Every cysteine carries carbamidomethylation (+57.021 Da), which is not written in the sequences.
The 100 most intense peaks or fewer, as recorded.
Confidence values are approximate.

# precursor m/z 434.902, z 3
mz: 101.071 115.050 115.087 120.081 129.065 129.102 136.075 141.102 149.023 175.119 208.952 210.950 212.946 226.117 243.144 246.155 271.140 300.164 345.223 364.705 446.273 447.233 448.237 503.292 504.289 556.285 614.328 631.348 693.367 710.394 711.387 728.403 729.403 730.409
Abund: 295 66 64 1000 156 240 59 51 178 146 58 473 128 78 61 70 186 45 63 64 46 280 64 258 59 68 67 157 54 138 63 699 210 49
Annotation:
ion	m/z
y1 +R	175.119
y2 +A	246.155
y3 +V	345.223
y4 +T	446.273
y5 +G	503.292
y6 +Q	631.348
y7 +P	728.403
y7 2+	364.705
b2 +GA	129.065
y5-H2O 2+	243.144
y6-NH3	614.328
y7-H2O	710.394
a2	101.071
internal PQ	226.117
internal GK[GG]	300.164
internal FGK[GG]	447.233
F immonium	120.081
internal FGK[GG] M+1	448.237
y7 M+1	729.403
y7 M+2	730.409
Candidate peptides:
1. GAFGK[GG]PQGTVAR (prob. 0.99)
PTMs: a diglycine remnant of ubiquitin on K5
Elemental formula: C56H91N19O17
Backbone bonds with an ion: 8 of 11
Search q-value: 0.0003
Residues whose order the peaks leave open: G1-A2, F3-K5

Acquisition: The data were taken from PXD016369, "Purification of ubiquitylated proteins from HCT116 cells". The biological source of the sample is Homo sapiens. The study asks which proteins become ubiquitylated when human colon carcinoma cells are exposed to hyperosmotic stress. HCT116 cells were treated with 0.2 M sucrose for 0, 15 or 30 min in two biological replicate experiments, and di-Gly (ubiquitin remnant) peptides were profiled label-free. Sample details: strain: HCT116; material: cells; health: colon carcinoma; treatment: untreated; dose: 0 M; time: 0 min; extract: di-Gly peptide enrichment of TUBE-captured ubiquitylated proteins. Enzyme: trypsin. MS/MS acquired on Q Exactive.